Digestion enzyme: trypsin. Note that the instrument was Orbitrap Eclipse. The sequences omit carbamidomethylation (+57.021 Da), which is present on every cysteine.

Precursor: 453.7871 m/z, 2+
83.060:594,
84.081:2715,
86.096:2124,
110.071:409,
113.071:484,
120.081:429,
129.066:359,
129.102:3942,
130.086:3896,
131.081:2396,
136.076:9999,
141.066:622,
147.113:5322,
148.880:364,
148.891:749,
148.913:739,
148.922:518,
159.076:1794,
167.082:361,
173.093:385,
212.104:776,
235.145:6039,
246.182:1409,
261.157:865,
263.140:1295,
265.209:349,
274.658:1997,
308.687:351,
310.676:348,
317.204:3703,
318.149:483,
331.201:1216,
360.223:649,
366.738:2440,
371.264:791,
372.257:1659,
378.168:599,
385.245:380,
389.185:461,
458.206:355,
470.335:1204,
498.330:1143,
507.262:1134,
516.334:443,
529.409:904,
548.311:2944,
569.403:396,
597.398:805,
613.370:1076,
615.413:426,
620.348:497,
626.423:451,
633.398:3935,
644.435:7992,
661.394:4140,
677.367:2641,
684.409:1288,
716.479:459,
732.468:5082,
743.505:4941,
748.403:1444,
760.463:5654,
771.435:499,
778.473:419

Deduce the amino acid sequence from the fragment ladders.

At charge 2+, a precursor m/z of 453.7871 gives a neutral mass of 905.560 Da.

y series, reading in from the C-terminus, initial value water plus a proton (19.018):
y1 147.113: +128.095 = K
y2 246.182: +99.069 = V
y(n) 529.409: +283.227 = an unread stretch
y(n) 644.435: +115.026 = D
y(n) 743.505: +99.070 = V
The whole peptide (MH+) lies 163.06 above the last y ion, matching Y

In the b series, reading runs from the N-terminus and begins at a proton (1.007):
b2 263.140: +262.133 = a gap that could be V + Y
b3 378.168: +115.028 = D
b4 548.311: +170.143 = K(+42.05)
b5 661.394: +113.083 = L/I
b6 760.463: +99.069 = V
Last b -> MH+ - H2O (whole peptide): 128.09 = K

Matched to YVDK(me3)IVK, 905.559 Da calc. Caveat: nothing in these steps tells L from I.

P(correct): 90%
Marked peaks: [(147.113, "y1"), (246.182, "y2"), (529.409, "y4"), (265.209, "y4++"), (644.435, "y5"), (743.505, "y6"), (372.257, "y6++"), (263.140, "b2"), (378.168, "b3"), (548.311, "b4"), (274.658, "b4++"), (661.394, "b5"), (331.201, "b5++"), (760.463, "b6"), (129.102, "y1-H2O"), (130.086, "y1-NH3"), (626.423, "y5-H2O"), (235.145, "a2"), (633.398, "a5"), (732.468, "a6"), (385.245, "internal VDK(me3)"), (498.330, "internal VDK(me3)I"), (84.081, "immonium K-NH3"), (86.096, "immonium L/I"), (136.076, "immonium Y")]